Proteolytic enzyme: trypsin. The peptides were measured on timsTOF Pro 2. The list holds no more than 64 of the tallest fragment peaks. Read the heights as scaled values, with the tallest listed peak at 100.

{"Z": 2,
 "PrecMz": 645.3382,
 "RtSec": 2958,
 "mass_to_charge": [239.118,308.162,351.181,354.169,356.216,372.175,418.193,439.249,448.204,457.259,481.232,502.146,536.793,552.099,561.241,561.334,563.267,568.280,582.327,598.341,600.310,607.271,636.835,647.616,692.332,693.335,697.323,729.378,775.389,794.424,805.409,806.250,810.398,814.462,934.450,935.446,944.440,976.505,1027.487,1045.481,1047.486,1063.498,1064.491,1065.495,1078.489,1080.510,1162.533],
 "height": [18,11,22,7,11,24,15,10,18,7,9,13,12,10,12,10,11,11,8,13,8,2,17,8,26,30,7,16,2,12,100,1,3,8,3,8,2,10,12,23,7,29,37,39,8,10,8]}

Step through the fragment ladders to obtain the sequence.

The precursor has m/z 645.3382 and charge 2+, which gives a neutral mass of 1288.662 Da.

Beginning at water plus a proton (19.018), read the y ions from the C-terminus:
y? 448.204: +429.186 = an open gap
y? 692.332: +244.128 = perhaps F + P, or L/I + M (order unknown)
y? 805.409: +113.077 = L/I
y? 934.450: +129.041 = E
y? 1063.498: +129.048 = E
MH+ minus the last y ion: 226.17 = tentatively L/I + L/I

b ladder as read from the N-terminus, with a proton (1.007) as the base:
b? 356.216: +355.209 = an open gap
b? 598.341: +242.125 = perhaps E + L/I, or K + N (order unknown)
b? 729.378: +131.037 = M

b 729.378 plus y 448.204 differs from the neutral mass plus two protons by 113.09 = L/I

From these steps alone: [gap 226.17]EELML[gap 429.186]. Read L as L or I.

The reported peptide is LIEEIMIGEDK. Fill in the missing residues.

226.17: LI, 226.168 by calculation
429.186: GEDK, 429.186 by calculation
The whole peptide comes to 1288.658 Da, against 1288.662 measured.

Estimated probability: 99%
Ions assigned: 356.216: b3+, 372.175: IEE internal, 448.204: y4+, 598.341: b5+, 692.332: y6+, 729.378: b6+, 805.409: y7+, 934.450: y8+, 1045.481: y9-H2O+, 1063.498: y9+